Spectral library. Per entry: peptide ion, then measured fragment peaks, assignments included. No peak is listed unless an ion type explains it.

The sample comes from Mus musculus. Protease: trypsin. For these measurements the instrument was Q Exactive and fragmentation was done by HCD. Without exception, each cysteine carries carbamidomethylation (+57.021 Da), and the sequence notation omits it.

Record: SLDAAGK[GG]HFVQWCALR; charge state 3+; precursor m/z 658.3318
157.133 : 9 internal AL-CO
159.076 : 2 internal DA-CO
159.091 : 3 immonium W
173.128 : 100 a2
175.119 : 10 y1
185.128 : 4 internal AL
187.071 : 7 internal DA
201.123 : 26 b2
229.120 : 2 internal LD
288.206 : 2 y2
300.157 : 10 internal LDA
316.150 : 15 b3
359.240 : 2 y3
519.271 : 8 y4
608.803 : 5 y9++
705.348 : 20 y5
729.871 : 8 y10++
758.386 : 15 y11++
793.905 : 17 y12++
829.428 : 20 y13++
833.411 : 22 y6
877.924 : 4 y14-H2O++
886.937 : 63 y14++
932.473 : 18 y7
1079.547 : 18 y8
1216.604 : 19 y9
How sure: 0.99

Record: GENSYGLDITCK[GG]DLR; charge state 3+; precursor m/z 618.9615
133.043 : 9 immonium C(cam)
136.075 : 35 immonium Y
158.093 : 6 y1-NH3
159.076 : 49 a2
175.118 : 32 y1
187.072 : 39 b2
286.140 : 21 internal GLD
288.203 : 60 y2
301.114 : 6 b3
308.124 : 8 internal SYG
365.145 : 7 internal NSY
403.229 : 7 y3
444.719 : 6 y6-H2O++
449.203 : 6 internal YGLD
453.727 : 6 y6++
510.267 : 6 y7++
624.324 : 7 y9++
645.362 : 20 y4
652.830 : 10 y10++
734.366 : 9 y11++
805.401 : 44 y5
906.443 : 100 y6
1019.526 : 25 y7
1134.558 : 56 y8
1304.660 : 26 y10
How sure: 0.99